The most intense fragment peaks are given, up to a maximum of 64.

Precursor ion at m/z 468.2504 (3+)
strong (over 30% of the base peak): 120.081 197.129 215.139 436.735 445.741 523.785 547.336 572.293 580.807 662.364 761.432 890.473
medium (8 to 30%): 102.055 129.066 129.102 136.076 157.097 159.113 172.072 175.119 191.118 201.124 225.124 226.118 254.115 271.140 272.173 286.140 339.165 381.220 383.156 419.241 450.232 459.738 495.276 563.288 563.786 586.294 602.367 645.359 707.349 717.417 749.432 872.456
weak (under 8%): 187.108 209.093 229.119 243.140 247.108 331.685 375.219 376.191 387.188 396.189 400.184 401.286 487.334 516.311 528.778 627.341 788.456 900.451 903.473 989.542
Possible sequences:
#1 EINGVEVDKFPR (confidence 0.99)
Error: +2.9 ppm
Bonds covered: 10 of 11
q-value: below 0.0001
Protein's organism: Cellulophaga lytica
Observed mass: 1401.729 Da
Order taken from the database: E1-I2
Peak annotations: 102.055 is a1, 120.081 is imm F, 129.102 is internal-GV-CO, 157.097 is internal-GV, 172.072 is internal-NG, 175.119 is y1, 201.124 is internal-VE-CO, 215.139 is a2, 225.124 is b2-H2O, 229.119 is internal-VE, 271.140 is internal-NGV, 272.173 is y2, 286.140 is internal-GVE, 331.685 is y5 2+, 339.165 is b3-H2O, 381.220 is y6 2+, 396.189 is b4-H2O, 400.184 is internal-NGVE, 419.241 is y3, 436.735 is y7-H2O 2+, 445.741 is y7 2+, 495.276 is y8 2+, 523.785 is y9 2+, 547.336 is y4, 572.293 is y10-NH3 2+, 580.807 is y10 2+, 662.364 is y5, 761.432 is y6, 872.456 is y7-H2O, 890.473 is y7, 989.542 is y8

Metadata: Species listed for the study: Cellulophaga lytica and Pseudosulfitobacter pseudonitzschiae. Conditions of this sample: material: cells from agar colonies; medium: RMAR agar (1.2% agar). Cleaved with trypsin. Fragmentation by HCD; spectra measured on Orbitrap Exploris 480.